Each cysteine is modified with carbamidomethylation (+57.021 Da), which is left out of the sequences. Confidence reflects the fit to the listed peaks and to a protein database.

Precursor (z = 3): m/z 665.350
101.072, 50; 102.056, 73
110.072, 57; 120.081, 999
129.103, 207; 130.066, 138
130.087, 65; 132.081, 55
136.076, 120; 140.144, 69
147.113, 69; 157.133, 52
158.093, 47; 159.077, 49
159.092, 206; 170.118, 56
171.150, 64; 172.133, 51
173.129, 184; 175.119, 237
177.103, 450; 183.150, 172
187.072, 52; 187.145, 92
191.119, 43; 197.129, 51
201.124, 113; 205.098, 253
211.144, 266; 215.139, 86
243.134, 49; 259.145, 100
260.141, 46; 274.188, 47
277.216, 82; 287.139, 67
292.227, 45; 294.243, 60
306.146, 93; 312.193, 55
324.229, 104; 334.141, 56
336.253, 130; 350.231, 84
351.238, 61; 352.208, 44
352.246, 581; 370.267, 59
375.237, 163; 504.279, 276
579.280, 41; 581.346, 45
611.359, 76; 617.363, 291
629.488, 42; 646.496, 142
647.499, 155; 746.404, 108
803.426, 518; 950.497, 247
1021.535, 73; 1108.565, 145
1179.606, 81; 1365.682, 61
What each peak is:
F immonium 120.081
y7 803.426
a2 177.103
y5 617.363
y4 504.279
int PL 211.144
b2 205.098
y8 950.497
y1 175.119
W immonium 159.092
int TV-CO 173.129
int PL-CO 183.150
y3 375.237
y10 1108.565
int TV 201.124
y6 746.404
int PLI 324.229
b3 306.146
int EI-CO 215.139
y11 1179.606
b6-H2O 611.359
y9 1021.535
E immonium 102.056
y12 1365.682
int FGE 334.141
int TPL 312.193
int GE 187.072
int AS 159.077
int EI 243.134
y1-NH3 158.093
y2 274.188
int PLIWA 581.346
Candidate sequences:
1) GFTPLIWASAFGEIETVR (near certain, 99%)
Mods: none
Calculated mass: 1993.0309 Da
Share of listed intensity explained: 66%
Species: Homo sapiens
Precursor neutral mass: 1993.028 Da
Order not fixed by the main ion series: G1-F2, P4-I6

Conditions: Sample species: Homo sapiens. Recorded for this sample: material: peripheral blood mononuclear cells; treatment: untreated control; extract: nuclear proteins; method: Q Exactive LC-MS/MS. Peptides were produced with trypsin as the protease. Which fragmentation method? HCD.